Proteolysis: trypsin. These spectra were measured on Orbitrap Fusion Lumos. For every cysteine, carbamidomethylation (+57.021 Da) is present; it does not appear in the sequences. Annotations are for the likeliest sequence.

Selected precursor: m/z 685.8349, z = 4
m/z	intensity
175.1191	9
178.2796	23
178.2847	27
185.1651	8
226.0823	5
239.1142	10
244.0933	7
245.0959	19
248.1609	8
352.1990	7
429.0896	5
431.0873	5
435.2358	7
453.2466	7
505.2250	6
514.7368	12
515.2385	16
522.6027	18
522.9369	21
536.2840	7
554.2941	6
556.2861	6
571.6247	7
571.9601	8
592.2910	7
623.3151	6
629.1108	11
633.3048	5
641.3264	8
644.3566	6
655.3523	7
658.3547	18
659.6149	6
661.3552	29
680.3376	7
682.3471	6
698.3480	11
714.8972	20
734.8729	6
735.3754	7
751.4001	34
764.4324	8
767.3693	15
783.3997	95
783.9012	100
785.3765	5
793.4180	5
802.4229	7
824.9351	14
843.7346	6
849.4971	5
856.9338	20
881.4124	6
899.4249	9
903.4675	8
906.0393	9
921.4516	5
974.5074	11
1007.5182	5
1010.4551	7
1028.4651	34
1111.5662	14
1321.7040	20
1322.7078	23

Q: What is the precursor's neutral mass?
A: M = (m/z − 1.00728) × 4 = 2739.310 Da.

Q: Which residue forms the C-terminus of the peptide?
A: Arginine [R].

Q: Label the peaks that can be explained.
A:
y1 +R	175.1191
y5	655.3523
y6 +F	802.4229
y7 +T	903.4675
y8 +A	974.5074
y9 +H	1111.5662
y9^2+	556.2861
y11 +PL	1321.7040
y11^2+	661.3552
y12^2+ +M(ox)	734.8729
y13^2+ +P	783.3997
y13^3+	522.6027
y14^2+ +F	856.9338
y14^3+	571.6247
y15^2+ +E	921.4516
b2 +HT	239.1142
b3 +I	352.1990
b4 +T	453.2466
b5 +T	554.2941
b6 +S	641.3264
b7 +G	698.3480
b8 +S	785.3765
b9 +N	899.4249
b10 +E	1028.4651
b10^2+	514.7368
y13-CH4SO^2+	751.4001
y14-CH4SO^2+	824.9351
b4-H2O	435.2358
b5-H2O	536.2840
b6-H2O	623.3151
b7-H2O	680.3376
b8-H2O	767.3693
b9-H2O	881.4124
b10-H2O	1010.4551
int(NE-H2O)	226.0823
int(NE)	244.0933
int(PM(ox))	245.0959
int(PM(ox)PLH)	592.2910
y13^3+ 13C	522.9369
y14^3+ 13C	571.9601
y12^2+ 13C	735.3754
y13^2+ 13C	783.9012
y11 13C	1322.7078

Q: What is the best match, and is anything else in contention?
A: HTITTSGSNEFPM(ox)PLHATFELTHR
Estimated probability: 99%

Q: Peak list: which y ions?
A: y1, y5, y6, y7, y8, y9, y11, y12, y13, y14 and y15.